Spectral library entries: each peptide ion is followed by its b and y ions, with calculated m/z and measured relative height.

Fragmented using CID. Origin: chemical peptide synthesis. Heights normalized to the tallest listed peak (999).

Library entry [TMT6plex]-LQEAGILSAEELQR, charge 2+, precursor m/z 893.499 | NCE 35
(1611.879, 250) <b13>
(1483.821, 180) <b12>
(1443.744, 579) <y13>
(1370.736, 470) <b11>
(1315.685, 430) <y12>
(1241.694, 539) <b10>
(1186.643, 999) <y11>
(1115.605, 759) <y10>
(1112.651, 110) <b9>
(1058.584, 170) <y9>
(1041.614, 250) <b8>
(954.582, 599) <b7>
(945.500, 669) <y8>
(841.498, 859) <b6>
(832.416, 470) <y7>
(745.384, 200) <y6>
(728.414, 559) <b5>
(674.347, 120) <y5>
(671.393, 450) <b4>
(600.355, 829) <b3>
(545.304, 460) <y4>
(473.254, 40) <y8++>
(471.313, 380) <b2>
(416.262, 230) <y3>
(343.254, 330) <b1>
(303.178, 20) <y2>

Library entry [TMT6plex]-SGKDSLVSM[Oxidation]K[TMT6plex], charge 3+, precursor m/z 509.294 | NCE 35
(916.530, 100) <b7>
(822.496, 10) <y5>
(817.462, 190) <b6>
(709.412, 260) <y4>
(704.378, 70) <b5>
(617.346, 140) <b4>
(610.343, 999) <y3>
(576.828, 40) <y8++>
(575.802, 120) <b9++>
(523.311, 240) <y2>
(512.781, 10) <y7++>
(502.319, 290) <b3>
(458.769, 799) <b7++>
(455.267, 60) <y6++>
(411.751, 50) <y5++>
(409.234, 150) <b6++>
(376.276, 330) <y1>
(355.209, 320) <y4++>
(352.692, 30) <b5++>
(309.176, 20) <b4++>
(305.675, 270) <y3++>
(262.159, 40) <y2++>

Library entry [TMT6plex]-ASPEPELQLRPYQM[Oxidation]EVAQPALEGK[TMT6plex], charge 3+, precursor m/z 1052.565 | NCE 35
(1428.244, 166) <y23++>
(1384.728, 666) <y22++>
(1297.678, 166) <b21++>
(1271.680, 500) <y20++>
(1158.633, 333) <y18++>
(1157.091, 833) <b18++>
(1141.678, 166) <y9>
(1042.609, 166) <y8>
(1008.009, 333) <b15++>
(971.572, 166) <y7>
(953.514, 166) <b7>
(843.514, 999) <y6>
(840.430, 333) <b6>
(675.424, 166) <y4>
(614.335, 666) <b4>
(562.340, 166) <y3>
(433.297, 333) <y2>
(388.239, 333) <b2>

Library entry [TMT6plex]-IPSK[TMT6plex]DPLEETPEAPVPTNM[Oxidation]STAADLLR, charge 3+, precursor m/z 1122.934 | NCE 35
(1899.948, 31) <y18>
(1866.026, 62) <b13>
(1798.900, 155) <y17>
(1794.989, 41) <b12>
(1701.848, 31) <y16>
(1596.841, 62) <b26++>
(1572.805, 93) <y15>
(1568.894, 216) <b10>
(1540.299, 10) <b25++>
(1512.773, 391) <y26++>
(1501.768, 371) <y14>
(1483.757, 93) <b24++>
(1467.846, 62) <b9>
(1464.247, 31) <y25++>
(1426.244, 31) <b23++>
(1420.731, 10) <y24++>
(1404.715, 31) <y13>
(1390.725, 10) <b22++>
(1355.207, 31) <b21++>
(1338.803, 31) <b8>
(1305.647, 525) <y12>
(1261.167, 31) <b19++>
(1242.102, 103) <y23++>
(1209.761, 41) <b7>
(1208.594, 21) <y11>
(1187.649, 21) <b18++>
(1184.589, 21) <y22++>
(1107.546, 10) <y10>
(1096.677, 82) <b6>
(1080.104, 41) <b16++>
(1079.520, 51) <y20++>
(1031.577, 422) <b15++>
(1014.999, 31) <y19++>
(999.624, 185) <b5>
(993.503, 21) <y9>
(982.043, 144) <b14++>
(950.478, 21) <y18++>
(933.517, 999) <b13++>
(899.954, 206) <y17++>
(897.998, 422) <b12++>
(884.597, 62) <b4>
(846.468, 62) <y8>
(833.477, 31) <b11++>
(786.906, 93) <y15++>
(784.950, 463) <b10++>
(759.436, 21) <y7>
(751.388, 51) <y14++>
(734.427, 196) <b9++>
(702.861, 10) <y13++>
(669.905, 124) <b8++>
(658.388, 93) <y6>
(653.327, 237) <y12++>
(605.384, 51) <b7++>
(587.351, 21) <y5>
(548.842, 21) <b6++>
(516.314, 21) <y4>
(500.316, 474) <b5++>
(401.287, 62) <y3>
(343.254, 113) <b1>

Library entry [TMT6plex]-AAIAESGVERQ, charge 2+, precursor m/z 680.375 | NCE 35
(1059.543, 200) <y10>
(988.506, 200) <y9>
(928.530, 10) <b8>
(875.422, 519) <y8>
(829.462, 140) <b7>
(804.385, 200) <y7>
(772.440, 230) <b6>
(685.408, 310) <b5>
(675.342, 400) <y6>
(607.341, 60) <b10++>
(588.310, 260) <y5>
(556.366, 859) <b4>
(531.289, 70) <y4>
(530.275, 40) <y10++>
(485.328, 999) <b3>
(438.215, 20) <y8++>
(432.220, 30) <y3>
(402.696, 599) <y7++>
(372.244, 979) <b2>
(338.175, 10) <y6++>
(303.178, 90) <y2>
(301.207, 599) <b1>

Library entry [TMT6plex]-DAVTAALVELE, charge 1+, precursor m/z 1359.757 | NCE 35
(1212.704, 529) <b10>
(1099.620, 999) <b9>
(970.577, 759) <b8>
(871.509, 819) <b7>
(758.425, 669) <b6>
(687.387, 280) <b5>
(616.350, 120) <b4>
(515.303, 130) <b3>
(416.234, 40) <b2>

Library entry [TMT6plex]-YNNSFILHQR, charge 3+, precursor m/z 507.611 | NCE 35
(1081.588, 80) <b7>
(968.504, 180) <b6>
(900.505, 10) <y7>
(855.420, 509) <b5>
(813.473, 170) <y6>
(708.351, 390) <b4>
(673.856, 70) <b9++>
(666.405, 619) <y5>
(621.319, 230) <b3>
(609.827, 170) <b8++>
(564.799, 20) <y9++>
(553.320, 999) <y4>
(450.756, 70) <y7++>
(440.236, 719) <y3>
(407.240, 110) <y6++>
(393.234, 60) <b1>
(333.706, 160) <y5++>
(303.178, 180) <y2>
(277.164, 110) <y4++>
(220.622, 120) <y3++>
(175.119, 40) <y1>

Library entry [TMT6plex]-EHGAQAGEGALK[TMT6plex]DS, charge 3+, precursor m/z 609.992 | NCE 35
(1076.578, 33) <y9>
(1009.490, 33) <b8>
(1005.541, 115) <y8>
(948.520, 49) <y7>
(880.447, 33) <b7>
(823.426, 82) <b6>
(819.477, 393) <y6>
(762.456, 180) <y5>
(752.389, 98) <b5>
(735.381, 33) <y13++>
(691.419, 410) <y4>
(625.820, 410) <b11++>
(624.330, 115) <b4>
(578.335, 639) <y3>
(569.278, 999) <b10++>
(553.293, 49) <b3>
(538.793, 66) <y9++>
(533.759, 573) <b9++>
(505.249, 606) <b8++>
(503.274, 49) <y8++>
(496.272, 98) <b2>
(474.764, 33) <y7++>
(440.727, 279) <b7++>
(412.217, 311) <b6++>
(410.242, 33) <y6++>
(381.732, 16) <y5++>
(376.698, 360) <b5++>
(346.213, 16) <y4++>
(312.669, 49) <b4++>
(277.150, 33) <b3++>
(221.077, 16) <y2>

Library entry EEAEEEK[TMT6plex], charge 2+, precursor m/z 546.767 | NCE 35
(834.441, 300) <y5>
(763.404, 130) <y4>
(717.257, 110) <b6>
(634.361, 689) <y3>
(588.215, 110) <b5>
(505.318, 859) <y2>
(482.245, 40) <y6++>
(459.172, 140) <b4>
(417.724, 200) <y5++>
(382.205, 50) <y4++>
(376.276, 999) <y1>
(330.130, 160) <b3>
(259.092, 240) <b2>

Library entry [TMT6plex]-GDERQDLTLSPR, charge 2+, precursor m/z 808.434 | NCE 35
(1441.748, 40) <b11>
(1344.696, 40) <b10>
(1257.664, 50) <b9>
(1214.649, 130) <y10>
(1144.580, 40) <b8>
(1085.606, 60) <y9>
(1043.532, 30) <b7>
(930.448, 709) <b6>
(929.505, 110) <y8>
(815.421, 20) <b5>
(801.446, 30) <y7>
(721.378, 80) <b11++>
(687.362, 270) <b4>
(686.420, 909) <y6>
(672.852, 100) <b10++>
(665.341, 40) <y11++>
(629.335, 50) <b9++>
(607.828, 999) <y10++>
(573.336, 60) <y5>
(572.793, 20) <b8++>
(543.307, 120) <y9++>
(531.261, 80) <b3>
(522.270, 10) <b7++>
(472.288, 40) <y4>
(465.728, 50) <b6++>
(402.219, 290) <b2>
(401.227, 20) <y7++>
(359.204, 40) <y3>
(287.192, 10) <b1>
(272.172, 40) <y2>

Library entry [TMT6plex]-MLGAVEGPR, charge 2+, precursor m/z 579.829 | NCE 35
(984.539, 20) <b8>
(887.486, 150) <b7>
(830.464, 999) <b6>
(798.447, 290) <y8>
(701.422, 290) <b5>
(685.363, 230) <y7>
(628.341, 30) <y6>
(602.353, 190) <b4>
(557.304, 40) <y5>
(531.316, 90) <b3>
(474.295, 130) <b2>
(458.236, 30) <y4>
(361.211, 210) <b1>
(329.193, 699) <y3>
(272.172, 10) <y2>
(229.622, 10) <y4++>
(175.119, 50) <y1>